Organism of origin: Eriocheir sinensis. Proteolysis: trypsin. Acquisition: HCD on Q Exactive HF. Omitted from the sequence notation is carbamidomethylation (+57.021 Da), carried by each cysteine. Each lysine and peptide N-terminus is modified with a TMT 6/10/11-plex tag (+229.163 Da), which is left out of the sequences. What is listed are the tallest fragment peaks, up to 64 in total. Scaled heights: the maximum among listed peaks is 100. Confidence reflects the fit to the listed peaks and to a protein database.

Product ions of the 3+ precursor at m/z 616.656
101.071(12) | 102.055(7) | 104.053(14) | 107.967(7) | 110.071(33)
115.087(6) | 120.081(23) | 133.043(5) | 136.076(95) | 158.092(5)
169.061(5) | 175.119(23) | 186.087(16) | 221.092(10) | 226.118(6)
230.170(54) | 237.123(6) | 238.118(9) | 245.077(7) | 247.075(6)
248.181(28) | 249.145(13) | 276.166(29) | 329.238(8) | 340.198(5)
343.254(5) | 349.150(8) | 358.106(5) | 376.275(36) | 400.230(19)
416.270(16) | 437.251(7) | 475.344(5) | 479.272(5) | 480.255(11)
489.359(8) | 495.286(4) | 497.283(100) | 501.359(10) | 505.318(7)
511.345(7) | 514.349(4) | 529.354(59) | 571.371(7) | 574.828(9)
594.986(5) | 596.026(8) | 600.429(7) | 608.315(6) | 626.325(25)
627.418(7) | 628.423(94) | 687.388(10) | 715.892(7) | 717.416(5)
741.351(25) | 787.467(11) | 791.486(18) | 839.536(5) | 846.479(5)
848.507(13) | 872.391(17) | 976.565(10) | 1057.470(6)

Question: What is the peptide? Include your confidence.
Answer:
- VSLVYGQMN[+0.9840]EPPGAR (very strong, 99%)

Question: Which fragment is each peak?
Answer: 497.28 is y5 | 136.08 is immonium Y | 628.42 is b4 | 529.35 is b3 | 230.17 is tag ion | 741.35 is y7 | 626.33 is y6 | 175.12 is y1 | 400.23 is y4 | 791.49 is b5 | 872.39 is y8 | 416.27 is b2 | 186.09 is internal GQ | 104.05 is immonium M | 249.15 is y5^2 | 848.51 is b6 | 101.07 is immonium Q | 480.26 is y5-NH3 | 976.57 is b7 | 501.36 is a3 | 221.09 is internal YG | 329.24 is b1 | 349.15 is internal YGQ | 245.08 is internal N[+0.9840]E | 102.06 is immonium E | 600.43 is a4 | 511.35 is b3-H2O | 1057.47 is y10 | 226.12 is internal PGA | 608.32 is y6-H2O | 247.08 is internal MN[+0.9840] | 158.09 is y1-NH3

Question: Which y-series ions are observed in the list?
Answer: y1, y4, y5, y6, y7, y8 and y10.